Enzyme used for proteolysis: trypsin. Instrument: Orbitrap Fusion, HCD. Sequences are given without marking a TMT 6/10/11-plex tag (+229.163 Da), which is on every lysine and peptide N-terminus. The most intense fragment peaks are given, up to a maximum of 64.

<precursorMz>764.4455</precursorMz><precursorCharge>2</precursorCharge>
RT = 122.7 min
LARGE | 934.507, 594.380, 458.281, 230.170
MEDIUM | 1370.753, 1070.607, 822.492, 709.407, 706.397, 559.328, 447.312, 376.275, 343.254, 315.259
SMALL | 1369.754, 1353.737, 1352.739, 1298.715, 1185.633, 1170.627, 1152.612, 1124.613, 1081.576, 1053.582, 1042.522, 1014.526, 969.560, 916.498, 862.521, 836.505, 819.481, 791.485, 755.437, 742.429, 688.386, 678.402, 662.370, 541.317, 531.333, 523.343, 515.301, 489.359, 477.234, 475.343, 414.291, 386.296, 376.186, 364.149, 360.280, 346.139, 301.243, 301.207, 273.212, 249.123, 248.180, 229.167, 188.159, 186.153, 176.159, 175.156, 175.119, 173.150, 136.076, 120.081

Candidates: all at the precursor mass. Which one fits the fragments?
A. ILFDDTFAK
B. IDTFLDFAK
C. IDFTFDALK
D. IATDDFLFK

Answer: B
The counts of b and y ions that match are 8 for A, 16 for B, 9 for C and 6 for D.

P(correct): 0.99
Peak identities:
376.275,y1
447.312,y2
594.380,y3
709.407,y4
822.492,y5
969.560,y6
1070.607,y7
1185.633,y8
343.254,b1
458.281,b2
559.328,b3
706.397,b4
819.481,b5
934.507,b6
1081.576,b7
1152.612,b8
1053.582,y7-NH3
541.317,b3-H2O
688.386,b4-H2O
916.498,b6-H2O
315.259,a1
531.333,a3
678.402,a4
791.485,a5
1124.613,a8
755.437,prec-H2O^2
249.123,internal TF
346.139,internal DTF-H2O
364.149,internal DTF
376.186,internal FLD
477.234,internal DTFL
120.081,Imm-F
230.170,intact tag